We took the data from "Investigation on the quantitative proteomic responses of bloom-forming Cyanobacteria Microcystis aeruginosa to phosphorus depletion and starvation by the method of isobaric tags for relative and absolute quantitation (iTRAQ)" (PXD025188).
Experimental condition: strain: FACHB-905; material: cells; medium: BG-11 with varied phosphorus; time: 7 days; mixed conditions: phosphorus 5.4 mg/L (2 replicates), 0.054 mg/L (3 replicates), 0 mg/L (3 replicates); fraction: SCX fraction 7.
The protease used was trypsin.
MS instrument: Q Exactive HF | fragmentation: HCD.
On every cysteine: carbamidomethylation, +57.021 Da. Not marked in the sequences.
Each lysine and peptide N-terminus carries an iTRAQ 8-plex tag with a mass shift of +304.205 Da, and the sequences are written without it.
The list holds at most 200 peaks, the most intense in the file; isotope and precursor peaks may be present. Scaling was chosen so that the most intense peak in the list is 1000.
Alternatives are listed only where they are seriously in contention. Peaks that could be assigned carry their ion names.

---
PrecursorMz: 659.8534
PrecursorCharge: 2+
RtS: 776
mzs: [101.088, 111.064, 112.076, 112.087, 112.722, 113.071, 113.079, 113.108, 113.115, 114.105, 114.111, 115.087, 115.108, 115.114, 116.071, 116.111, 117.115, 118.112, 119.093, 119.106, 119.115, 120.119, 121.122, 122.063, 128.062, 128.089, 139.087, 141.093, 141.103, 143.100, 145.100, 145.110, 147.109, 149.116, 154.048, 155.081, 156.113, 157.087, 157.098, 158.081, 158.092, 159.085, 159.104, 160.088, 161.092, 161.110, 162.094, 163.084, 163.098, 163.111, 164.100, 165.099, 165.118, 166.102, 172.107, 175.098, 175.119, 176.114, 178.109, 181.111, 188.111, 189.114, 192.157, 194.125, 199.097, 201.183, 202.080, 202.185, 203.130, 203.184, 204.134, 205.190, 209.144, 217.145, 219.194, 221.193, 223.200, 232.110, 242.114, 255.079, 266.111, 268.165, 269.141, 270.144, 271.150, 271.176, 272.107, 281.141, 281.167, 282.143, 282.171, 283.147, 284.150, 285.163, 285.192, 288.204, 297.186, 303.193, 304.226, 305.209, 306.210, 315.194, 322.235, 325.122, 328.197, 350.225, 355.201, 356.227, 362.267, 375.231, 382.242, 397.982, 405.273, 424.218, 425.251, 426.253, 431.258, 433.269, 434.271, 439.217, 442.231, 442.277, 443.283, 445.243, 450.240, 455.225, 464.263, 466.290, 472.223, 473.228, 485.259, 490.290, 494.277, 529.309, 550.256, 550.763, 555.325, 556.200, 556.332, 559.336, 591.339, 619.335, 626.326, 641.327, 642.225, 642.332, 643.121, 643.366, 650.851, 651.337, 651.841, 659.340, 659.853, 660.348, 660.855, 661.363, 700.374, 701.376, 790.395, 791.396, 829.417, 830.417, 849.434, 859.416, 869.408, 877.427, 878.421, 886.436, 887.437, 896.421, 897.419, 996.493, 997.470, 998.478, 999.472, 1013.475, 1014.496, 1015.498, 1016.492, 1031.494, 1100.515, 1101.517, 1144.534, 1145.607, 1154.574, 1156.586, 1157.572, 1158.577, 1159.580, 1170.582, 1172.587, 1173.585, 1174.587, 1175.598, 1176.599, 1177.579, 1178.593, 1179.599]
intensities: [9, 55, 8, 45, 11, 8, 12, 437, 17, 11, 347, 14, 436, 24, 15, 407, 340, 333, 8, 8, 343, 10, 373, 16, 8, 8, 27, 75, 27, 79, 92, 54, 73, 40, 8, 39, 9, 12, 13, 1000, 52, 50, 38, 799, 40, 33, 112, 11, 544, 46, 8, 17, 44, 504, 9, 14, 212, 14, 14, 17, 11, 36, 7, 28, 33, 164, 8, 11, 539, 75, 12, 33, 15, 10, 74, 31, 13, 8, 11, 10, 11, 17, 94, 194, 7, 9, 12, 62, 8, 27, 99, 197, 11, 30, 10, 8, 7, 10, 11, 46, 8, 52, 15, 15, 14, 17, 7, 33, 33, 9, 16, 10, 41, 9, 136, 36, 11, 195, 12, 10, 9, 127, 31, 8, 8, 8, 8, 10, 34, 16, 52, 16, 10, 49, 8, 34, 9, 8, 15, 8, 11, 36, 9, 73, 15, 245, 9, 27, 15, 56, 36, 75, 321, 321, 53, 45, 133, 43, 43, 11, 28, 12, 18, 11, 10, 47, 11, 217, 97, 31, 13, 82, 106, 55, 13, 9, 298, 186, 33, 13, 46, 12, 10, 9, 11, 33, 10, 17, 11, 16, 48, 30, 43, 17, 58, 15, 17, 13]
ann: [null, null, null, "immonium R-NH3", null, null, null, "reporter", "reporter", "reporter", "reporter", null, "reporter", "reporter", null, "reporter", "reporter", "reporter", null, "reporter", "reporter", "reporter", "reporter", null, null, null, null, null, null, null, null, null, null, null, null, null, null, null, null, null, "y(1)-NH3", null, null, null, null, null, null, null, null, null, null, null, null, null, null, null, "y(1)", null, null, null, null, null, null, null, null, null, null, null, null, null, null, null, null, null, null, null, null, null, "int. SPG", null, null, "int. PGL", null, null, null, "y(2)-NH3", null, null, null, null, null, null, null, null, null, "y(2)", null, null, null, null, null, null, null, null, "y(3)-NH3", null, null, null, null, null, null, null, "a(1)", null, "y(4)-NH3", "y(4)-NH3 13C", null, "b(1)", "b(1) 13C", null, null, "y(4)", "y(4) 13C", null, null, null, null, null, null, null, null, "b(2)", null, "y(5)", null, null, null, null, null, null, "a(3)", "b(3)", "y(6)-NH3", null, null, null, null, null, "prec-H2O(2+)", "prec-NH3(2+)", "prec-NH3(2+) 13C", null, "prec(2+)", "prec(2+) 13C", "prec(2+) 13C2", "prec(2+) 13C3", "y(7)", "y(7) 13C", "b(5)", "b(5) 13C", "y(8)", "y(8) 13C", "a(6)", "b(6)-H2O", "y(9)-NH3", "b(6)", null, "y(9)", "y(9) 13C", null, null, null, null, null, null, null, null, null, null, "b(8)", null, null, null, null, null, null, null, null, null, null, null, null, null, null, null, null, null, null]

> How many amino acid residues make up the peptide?
Residues: 10.

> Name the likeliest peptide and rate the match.
QGEGNSPGLR (prob. 0.99)

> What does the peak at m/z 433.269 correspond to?
The signal at m/z 433.269 is annotated b(1): the first residue (Q), charge 1+.

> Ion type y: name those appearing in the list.
y1, y2, y4, y5, y7, y8 and y9.

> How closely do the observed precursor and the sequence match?
m/z calculated: 659.8545. Resulting error: -1.6 ppm.

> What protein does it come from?
Putative helicase (MAE_13000, B0JT78), residues 874 to 883.